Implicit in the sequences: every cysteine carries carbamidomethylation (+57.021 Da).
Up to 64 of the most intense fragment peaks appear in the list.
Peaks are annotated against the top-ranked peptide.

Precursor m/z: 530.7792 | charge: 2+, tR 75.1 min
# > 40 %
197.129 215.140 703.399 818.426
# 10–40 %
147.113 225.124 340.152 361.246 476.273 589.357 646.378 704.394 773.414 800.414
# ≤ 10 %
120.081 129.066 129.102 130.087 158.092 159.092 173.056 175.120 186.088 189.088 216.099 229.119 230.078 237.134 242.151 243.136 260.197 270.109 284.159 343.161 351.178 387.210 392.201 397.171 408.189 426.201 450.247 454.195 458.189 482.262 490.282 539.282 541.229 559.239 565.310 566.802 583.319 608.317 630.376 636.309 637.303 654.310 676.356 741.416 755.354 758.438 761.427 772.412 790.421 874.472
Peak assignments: 147.113 is y1+ +K, 260.197 is y2+ +I, 361.246 is y3+ +T, 476.273 is y4+ +D, 589.357 is y5+ +L, 646.378 is y6+ +G, 703.399 is y7+ +G, 818.426 is y8+ +D, 243.136 is b2+ +EI, 129.102 is y1-H2O+, 130.087 is y1-NH3+, 800.414 is y8-H2O+, 225.124 is b2-H2O+, 340.152 is b3-H2O+, 397.171 is b4-H2O+, 454.195 is b5-H2O+, 215.140 is a2+, 173.056 is internal DG, 229.119 is internal ID, 230.078 is internal DGG, 343.161 is internal IDGG
Assignment: EIDGGLDTIK
Certainty: 99%
Other possibilities: nothing close
PTMs: none | Elemental formula: C45H77N11O18 | Calculated monoisotopic mass: 1059.5448 Da | Precursor mass error: -0.9 ppm | Neutral mass: 1059.544 Da | Residues whose order the peaks leave open: E1-I2

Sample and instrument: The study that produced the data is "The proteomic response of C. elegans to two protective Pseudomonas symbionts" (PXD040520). Source species: Caenorhabditis elegans. Sample conditions: material: whole body; genotype: wild type; treatment: Escherichia coli OP50 (control); time: 12 h post L4 (young adult); medium: peptone-free medium plates. The proteins had been digested by trypsin. Peptides were fragmented with HCD and the spectra were recorded on Orbitrap Fusion Lumos.